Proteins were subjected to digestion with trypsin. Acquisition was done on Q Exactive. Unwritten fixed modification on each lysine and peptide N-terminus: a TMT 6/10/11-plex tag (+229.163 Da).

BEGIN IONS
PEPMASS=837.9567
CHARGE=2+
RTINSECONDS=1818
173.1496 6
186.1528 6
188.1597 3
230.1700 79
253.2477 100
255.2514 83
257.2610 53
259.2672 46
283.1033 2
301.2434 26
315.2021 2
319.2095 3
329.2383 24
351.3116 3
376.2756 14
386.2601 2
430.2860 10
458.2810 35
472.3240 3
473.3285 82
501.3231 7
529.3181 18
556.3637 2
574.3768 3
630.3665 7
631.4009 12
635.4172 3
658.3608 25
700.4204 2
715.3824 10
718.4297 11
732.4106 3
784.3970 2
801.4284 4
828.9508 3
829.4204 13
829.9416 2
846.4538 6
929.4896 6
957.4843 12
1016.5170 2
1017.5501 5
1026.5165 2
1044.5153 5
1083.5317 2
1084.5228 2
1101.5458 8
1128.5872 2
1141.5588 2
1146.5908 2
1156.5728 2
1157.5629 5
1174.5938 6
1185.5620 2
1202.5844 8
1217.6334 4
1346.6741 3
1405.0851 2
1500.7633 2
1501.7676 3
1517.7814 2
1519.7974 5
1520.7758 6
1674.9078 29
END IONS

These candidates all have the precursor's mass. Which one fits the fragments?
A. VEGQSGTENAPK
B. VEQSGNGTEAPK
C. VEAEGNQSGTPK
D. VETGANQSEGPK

Which one? C, VEAEGNQSGTPK. Matched b and y ions by option: 7 for A, 7 for B, 19 for C and 10 for D.

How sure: 0.99
Interpreted peaks: 230.1700 (cleaved tag), 301.2434 (a1+), 329.2383 (b1+), 376.2756 (y1+), 430.2860 (a2+), 458.2810 (b2+), 473.3285 (y2+), 501.3231 (a3+), 529.3181 (b3+), 556.3637 (y3-H2O+), 574.3768 (y3+), 630.3665 (a4+), 631.4009 (y4+), 658.3608 (b4+), 700.4204 (y5-H2O+), 715.3824 (b5+), 718.4297 (y5+), 801.4284 (a6+), 828.9508 (parent-H2O++), 829.4204 (b6+), 929.4896 (a7+), 957.4843 (b7+), 1016.5170 (a8+), 1017.5501 (y8+), 1044.5153 (b8+), 1083.5317 (b9-H2O+), 1101.5458 (b9+), 1128.5872 (y9-H2O+), 1146.5908 (y9+), 1174.5938 (a10+), 1185.5620 (b10-NH3+), 1202.5844 (b10+), 1217.6334 (y10+), 1346.6741 (y11+), 1674.9078 (parent+)